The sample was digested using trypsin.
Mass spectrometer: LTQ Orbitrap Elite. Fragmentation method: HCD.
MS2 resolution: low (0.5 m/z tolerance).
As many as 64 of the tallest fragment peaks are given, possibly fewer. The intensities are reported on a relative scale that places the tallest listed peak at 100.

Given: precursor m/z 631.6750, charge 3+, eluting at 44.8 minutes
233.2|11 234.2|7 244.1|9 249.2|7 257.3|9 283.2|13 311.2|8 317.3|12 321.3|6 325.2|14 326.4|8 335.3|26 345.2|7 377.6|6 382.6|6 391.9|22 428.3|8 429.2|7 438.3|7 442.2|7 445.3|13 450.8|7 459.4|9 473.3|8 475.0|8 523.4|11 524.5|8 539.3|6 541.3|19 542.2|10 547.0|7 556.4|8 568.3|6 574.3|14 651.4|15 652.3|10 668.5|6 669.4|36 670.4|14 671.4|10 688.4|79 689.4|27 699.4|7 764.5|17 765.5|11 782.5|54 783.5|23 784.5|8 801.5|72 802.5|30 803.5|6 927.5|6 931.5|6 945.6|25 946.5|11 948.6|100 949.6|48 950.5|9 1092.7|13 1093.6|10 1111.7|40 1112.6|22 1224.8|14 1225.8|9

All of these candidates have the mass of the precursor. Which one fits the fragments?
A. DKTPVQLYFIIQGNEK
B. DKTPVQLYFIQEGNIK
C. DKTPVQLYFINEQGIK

Final answer: C, DKTPVQLYFINEQGIK. Ion types: b and y; matched: 19 for A, 19 for B and 22 for C.

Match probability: 0.99
Matched peaks: y3 (317.3) | y4 (445.3) | y5 (574.3) | y6 (688.4) | y7 (801.5) | y8 (948.6) | y8^2+ (475.0) | y9 (1111.7) | y10 (1224.8) | b2 (244.1) | b3 (345.2) | b4 (442.2) | b5 (541.3) | b6 (669.4) | b6^2+ (335.3) | b7 (782.5) | b7^2+ (391.9) | b8 (945.6) | b8^2+ (473.3) | b9 (1092.7) | b9^2+ (547.0) | y4-NH3 (428.3) | y8-NH3 (931.5) | b5-H2O (523.4) | b7-H2O (764.5) | b8-H2O (927.5) | y9^2+ or y5-H2O (556.4) | b6-H2O or b11-H2O^2+ (651.4) | y6 M+1 (689.4) | y7 M+1 (802.5) | b8 M+1 (946.5) | y8 M+1 (949.6) | b9 M+1 (1093.6) | y9 M+1 (1112.6) | y10 M+1 (1225.8)